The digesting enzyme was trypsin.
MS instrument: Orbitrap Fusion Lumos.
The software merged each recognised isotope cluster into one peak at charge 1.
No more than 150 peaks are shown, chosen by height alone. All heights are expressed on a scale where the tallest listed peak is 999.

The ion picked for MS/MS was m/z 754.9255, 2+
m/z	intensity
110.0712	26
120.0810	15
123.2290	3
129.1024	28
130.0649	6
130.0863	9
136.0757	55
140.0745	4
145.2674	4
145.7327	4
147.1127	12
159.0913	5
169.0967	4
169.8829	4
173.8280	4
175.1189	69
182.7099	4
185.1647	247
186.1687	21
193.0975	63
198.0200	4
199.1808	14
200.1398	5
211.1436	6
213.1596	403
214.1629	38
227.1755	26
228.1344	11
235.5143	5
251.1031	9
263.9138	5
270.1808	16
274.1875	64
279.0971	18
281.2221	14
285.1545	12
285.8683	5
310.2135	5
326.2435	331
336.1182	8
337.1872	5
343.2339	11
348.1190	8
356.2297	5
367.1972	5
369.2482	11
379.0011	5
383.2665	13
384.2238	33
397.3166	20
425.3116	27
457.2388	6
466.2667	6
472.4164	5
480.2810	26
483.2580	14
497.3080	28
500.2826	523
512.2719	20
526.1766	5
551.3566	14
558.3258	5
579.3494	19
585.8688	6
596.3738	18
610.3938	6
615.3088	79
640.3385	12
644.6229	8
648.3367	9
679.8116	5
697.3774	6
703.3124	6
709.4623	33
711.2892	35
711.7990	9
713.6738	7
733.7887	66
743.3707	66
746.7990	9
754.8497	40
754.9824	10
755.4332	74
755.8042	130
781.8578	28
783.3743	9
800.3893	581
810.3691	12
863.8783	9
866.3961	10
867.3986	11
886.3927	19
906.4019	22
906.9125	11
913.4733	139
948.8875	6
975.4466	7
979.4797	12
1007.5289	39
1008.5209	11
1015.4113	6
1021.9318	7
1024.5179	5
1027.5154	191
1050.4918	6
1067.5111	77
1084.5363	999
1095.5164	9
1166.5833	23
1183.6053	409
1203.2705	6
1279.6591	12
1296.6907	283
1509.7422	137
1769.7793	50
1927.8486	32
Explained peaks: 175.1189 is y1 | 185.1647 is a2 | 186.1687 is a2 13C | 199.1808 is int(IL-CO) | 200.1398 is int(NL-CO) | 213.1596 is b2 | 214.1629 is b2 13C | 227.1755 is int(IL) | 228.1344 is int(NL) | 270.1808 is int(LVG) | 274.1875 is y2 | 285.1545 is int(GNL) | 326.2435 is b3 | 383.2665 is int(ILVG) | 384.2238 is int(LVGN) | 397.3166 is a4 | 425.3116 is b4 | 457.2388 is y8++ | 483.2580 is y4-NH3 | 500.2826 is y4 | 579.3494 is b6-NH3 | 596.3738 is b6 | 615.3088 is y5 | 640.3385 is y12-NH3++ | 709.4623 is b7 | 743.3707 is y6 | 800.3893 is y7 | 913.4733 is y8 | 1027.5154 is y9 | 1067.5111 is y10-NH3 | 1084.5363 is y10 | 1166.5833 is y11-NH3 | 1183.6053 is y11 | 1279.6591 is y12-NH3 | 1296.6907 is y12
Candidate peptides:
#1 VILVGNLGQDPEVR - confident
Modified residues: none | Calculated mass: 1507.8358 Da | Precursor error: +0.4 ppm | Intensity explained: 78% | Bonds covered: 11 of 13 | Neutral mass: 1507.836 Da | Stretches of unproven order: V1-I2, P11-E12